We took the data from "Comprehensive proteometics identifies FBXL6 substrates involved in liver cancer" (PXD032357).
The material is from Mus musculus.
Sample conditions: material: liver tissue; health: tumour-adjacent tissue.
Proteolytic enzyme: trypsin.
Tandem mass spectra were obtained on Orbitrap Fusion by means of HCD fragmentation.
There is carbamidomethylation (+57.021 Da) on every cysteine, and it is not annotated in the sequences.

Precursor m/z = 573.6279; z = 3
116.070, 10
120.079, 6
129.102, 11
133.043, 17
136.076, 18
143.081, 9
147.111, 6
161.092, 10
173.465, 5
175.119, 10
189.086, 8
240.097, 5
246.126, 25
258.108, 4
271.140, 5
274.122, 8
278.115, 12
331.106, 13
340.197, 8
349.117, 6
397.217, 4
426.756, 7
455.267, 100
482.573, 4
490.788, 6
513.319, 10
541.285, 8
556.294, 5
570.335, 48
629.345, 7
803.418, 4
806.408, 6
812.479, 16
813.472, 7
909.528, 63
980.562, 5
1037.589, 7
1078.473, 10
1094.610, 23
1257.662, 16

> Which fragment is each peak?
175.119 y_1, 513.319 y_4, 570.335 y_5, 812.479 y_6, 909.528 y_7, 455.267 y_7++, 980.562 y_8, 490.788 y_8++, 1037.589 y_9, 1094.610 y_10, 1257.662 y_11, 629.345 y_11++, 189.086 b_2, 349.117 b_3, 331.106 b_3-H2O, 161.092 a_2, 246.126 int(CI-CO), 274.122 int(CI), 278.115 int(YGG), 340.197 int(PK[GG]), 397.217 int(PK[GG]G), 133.043 immonium C(cam), 136.076 immonium Y

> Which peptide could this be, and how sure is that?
{"STCIYGGAPK[GG]GPQIR": "99%"}

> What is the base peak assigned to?
The peak at m/z 455.267 is assigned to y_7++, which represents the last 7 residues (PKGPQIR), charge 2+.